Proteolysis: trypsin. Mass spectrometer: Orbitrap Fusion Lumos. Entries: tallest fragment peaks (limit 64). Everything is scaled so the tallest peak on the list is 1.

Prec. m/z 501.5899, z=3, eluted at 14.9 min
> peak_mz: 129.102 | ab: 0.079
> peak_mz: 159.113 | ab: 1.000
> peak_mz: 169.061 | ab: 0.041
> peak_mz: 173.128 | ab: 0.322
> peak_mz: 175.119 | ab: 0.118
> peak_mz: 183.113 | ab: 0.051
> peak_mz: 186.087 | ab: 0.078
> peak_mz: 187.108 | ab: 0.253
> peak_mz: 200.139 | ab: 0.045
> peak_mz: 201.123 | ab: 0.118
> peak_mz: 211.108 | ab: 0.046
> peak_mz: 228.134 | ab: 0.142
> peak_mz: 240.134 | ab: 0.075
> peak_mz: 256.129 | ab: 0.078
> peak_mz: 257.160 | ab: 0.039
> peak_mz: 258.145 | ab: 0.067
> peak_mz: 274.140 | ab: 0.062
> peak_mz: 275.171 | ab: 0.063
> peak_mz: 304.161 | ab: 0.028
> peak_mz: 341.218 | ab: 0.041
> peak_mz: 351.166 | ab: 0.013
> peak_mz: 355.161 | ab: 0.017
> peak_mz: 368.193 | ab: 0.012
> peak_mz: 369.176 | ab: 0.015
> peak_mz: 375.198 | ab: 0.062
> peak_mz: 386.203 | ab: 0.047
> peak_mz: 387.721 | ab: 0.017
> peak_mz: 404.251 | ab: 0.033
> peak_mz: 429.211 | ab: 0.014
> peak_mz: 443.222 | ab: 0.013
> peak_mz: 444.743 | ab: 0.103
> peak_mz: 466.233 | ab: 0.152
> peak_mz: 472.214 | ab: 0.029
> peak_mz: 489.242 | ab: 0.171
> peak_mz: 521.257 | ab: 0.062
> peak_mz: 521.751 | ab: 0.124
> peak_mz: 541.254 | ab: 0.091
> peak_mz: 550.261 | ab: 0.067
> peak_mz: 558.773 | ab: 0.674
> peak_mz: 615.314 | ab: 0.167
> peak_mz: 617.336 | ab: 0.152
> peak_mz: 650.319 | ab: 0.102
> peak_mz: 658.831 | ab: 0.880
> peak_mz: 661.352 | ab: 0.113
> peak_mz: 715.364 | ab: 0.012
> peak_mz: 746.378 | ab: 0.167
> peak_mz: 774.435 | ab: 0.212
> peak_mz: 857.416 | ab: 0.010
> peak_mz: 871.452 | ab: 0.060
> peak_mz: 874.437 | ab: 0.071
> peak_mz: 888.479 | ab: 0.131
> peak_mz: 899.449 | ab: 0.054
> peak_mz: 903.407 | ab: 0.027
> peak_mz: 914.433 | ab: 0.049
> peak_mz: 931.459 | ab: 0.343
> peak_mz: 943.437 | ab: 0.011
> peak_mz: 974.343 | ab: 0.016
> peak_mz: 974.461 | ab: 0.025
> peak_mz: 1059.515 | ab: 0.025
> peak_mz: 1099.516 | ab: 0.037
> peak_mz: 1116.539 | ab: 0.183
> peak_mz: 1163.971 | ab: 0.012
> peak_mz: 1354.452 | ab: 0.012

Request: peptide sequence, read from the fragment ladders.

At charge 3+, a precursor m/z of 501.5899 gives a neutral mass of 1501.748 Da.

Reading from the C-terminal end, the y series starts at water plus a proton (19.018):
y1 175.119: +156.101 = R
y2 304.161: +129.042 = E
y3 375.198: +71.037 = A
y4 489.242: +114.044 = N
y5 617.336: +128.094 = K
y6 746.378: +129.042 = E
y7 874.437: +128.059 = Q
y8 931.459: +57.022 = G
y9 1059.515: +128.056 = Q
y10 1116.539: +57.024 = G
Last y ion to MH+: 386.22 = a stretch that the mass alone does not identify

Start at 1.007 (a proton) and follow the b series from the N-terminus:
b2 187.108: +186.101 = a gap, perhaps S + V
b3 274.140: +87.032 = S

b 274.140 plus y 1116.539 differs from the neutral mass plus two protons by 113.08 = L/I

The steps fix {186.101}SLGQGQEKNAER, where a mass stands for residues that they leave open. L stands for leucine or isoleucine, which have the same mass.

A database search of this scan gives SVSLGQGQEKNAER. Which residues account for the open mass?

The gap of 186.101 is SV, calculated 186.100.
Total: 1501.748 Da calculated, 1501.748 Da from the precursor.

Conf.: 0.99
Marked peaks: {"a2": 159.113, "int SL-CO": 173.128, "y1": 175.119, "int SL-H2O": 183.113, "int GQ": 186.087, "b2": 187.108, "int SL": 201.123, "int EK-H2O": 240.134, "b3-H2O": 256.129, "int EK": 258.145, "b3": 274.140, "y2": 304.161, "int QEK-H2O": 368.193, "y3": 375.198, "int QEK": 386.203, "y7-NH3++": 429.211, "int GQEK": 443.222, "y8++": 466.233, "y4-NH3": 472.214, "y4": 489.242, "y9-H2O++": 521.257, "y9-NH3++": 521.751, "y10-NH3++": 550.261, "y10++": 558.773, "y11++": 615.314, "y5": 617.336, "y12-NH3++": 650.319, "y12++": 658.831, "y6": 746.378, "y7-NH3": 857.416, "y7": 874.437, "y8-NH3": 914.433, "y8": 931.459, "y9": 1059.515, "y10-NH3": 1099.516, "y10": 1116.539}